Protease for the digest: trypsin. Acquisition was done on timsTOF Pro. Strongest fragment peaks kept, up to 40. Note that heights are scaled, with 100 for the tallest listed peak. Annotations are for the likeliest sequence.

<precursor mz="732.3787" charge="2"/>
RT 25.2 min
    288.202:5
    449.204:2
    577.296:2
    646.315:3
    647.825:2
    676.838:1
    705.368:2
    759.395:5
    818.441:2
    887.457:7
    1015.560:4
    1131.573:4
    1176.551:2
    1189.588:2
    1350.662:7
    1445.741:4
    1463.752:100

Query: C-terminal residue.
Arginine (R).

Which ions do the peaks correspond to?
{"y_2": 288.202, "y_5": 646.315, "y_6": 759.395, "y_7": 887.457, "y_8": 1015.560, "y_11": 1350.662, "b_4": 449.204, "b_5": 577.296, "b_7": 818.441, "b_10": 1176.551, "parent": 1463.752}

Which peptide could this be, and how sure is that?
1) LGYDKQLNEDLR [0.99]

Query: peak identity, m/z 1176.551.
m/z 1176.551: b_10, the first 10 residues (LGYDKQLNED), charge 1+.

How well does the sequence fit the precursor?
The calculated value is m/z 732.3781, and the resulting error is +0.8 ppm.

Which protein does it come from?
Porin (SAMN05444388_101124, A0A1M5FVJ1), residues 255 to 266.